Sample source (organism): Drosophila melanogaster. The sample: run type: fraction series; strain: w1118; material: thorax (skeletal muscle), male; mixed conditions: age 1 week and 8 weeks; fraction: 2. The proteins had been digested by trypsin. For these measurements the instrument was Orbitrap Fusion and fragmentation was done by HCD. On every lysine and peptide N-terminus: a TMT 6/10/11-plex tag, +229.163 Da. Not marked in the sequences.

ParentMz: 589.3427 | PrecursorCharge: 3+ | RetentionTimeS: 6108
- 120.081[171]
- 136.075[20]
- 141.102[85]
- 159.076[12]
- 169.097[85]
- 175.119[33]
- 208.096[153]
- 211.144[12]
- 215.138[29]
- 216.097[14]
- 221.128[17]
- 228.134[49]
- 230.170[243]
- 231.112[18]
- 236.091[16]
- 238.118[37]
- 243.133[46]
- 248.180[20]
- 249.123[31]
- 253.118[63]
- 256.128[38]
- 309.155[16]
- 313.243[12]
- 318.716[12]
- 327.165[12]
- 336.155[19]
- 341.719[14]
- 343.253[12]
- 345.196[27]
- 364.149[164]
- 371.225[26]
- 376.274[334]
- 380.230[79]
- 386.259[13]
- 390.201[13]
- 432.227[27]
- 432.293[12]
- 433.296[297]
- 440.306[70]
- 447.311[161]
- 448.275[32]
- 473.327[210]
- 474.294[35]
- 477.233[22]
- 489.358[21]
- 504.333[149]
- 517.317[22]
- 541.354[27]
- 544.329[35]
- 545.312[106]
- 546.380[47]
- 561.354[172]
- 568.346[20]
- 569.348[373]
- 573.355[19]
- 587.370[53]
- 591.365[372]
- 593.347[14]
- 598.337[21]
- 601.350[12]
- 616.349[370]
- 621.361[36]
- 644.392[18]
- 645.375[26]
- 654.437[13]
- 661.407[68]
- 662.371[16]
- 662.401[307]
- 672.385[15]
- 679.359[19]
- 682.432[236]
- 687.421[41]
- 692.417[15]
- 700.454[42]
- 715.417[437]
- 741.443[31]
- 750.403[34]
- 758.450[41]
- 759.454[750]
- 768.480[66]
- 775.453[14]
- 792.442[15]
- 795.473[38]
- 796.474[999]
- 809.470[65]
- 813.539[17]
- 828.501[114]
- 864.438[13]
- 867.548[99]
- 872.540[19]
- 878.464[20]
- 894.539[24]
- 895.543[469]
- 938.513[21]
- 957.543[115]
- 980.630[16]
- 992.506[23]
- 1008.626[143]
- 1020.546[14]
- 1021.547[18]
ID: DSLAVLEFTNAK 0.99
Mods: only the fixed ones | Elemental formula: C74[13C]8H134N16[15N]2O24 | Calculated mass: 1765.0027 Da | Precursor mass error: +2.0 ppm | Explained intensity: 32% | Backbone bonds with an ion: 11 of 11 | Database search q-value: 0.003 | Source protein: Stretchin-Mlck, isoform R (Strn-Mlck, A1ZA73) | Position in protein: 1020-1031 | Organism: Drosophila melanogaster
Matched peaks: 376.274 = y1+, 447.311 = y2+, 561.354 = y3+, 662.401 = y4+, 809.470 = y5+, 938.513 = y6+, 345.196 = b1+, 432.227 = b2+, 545.312 = b3+, 616.349 = b4+, 715.417 = b5+, 828.501 = b6+, 957.543 = b7+, 544.329 = y3-NH3+, 644.392 = y4-H2O+, 645.375 = y4-NH3+, 792.442 = y5-NH3+, 598.337 = b4-H2O+, 517.317 = a3+, 687.421 = a5+, 371.225 = int(SLAV), 390.201 = int(LEF), 120.081 = imm F, 230.170 = cleaved tag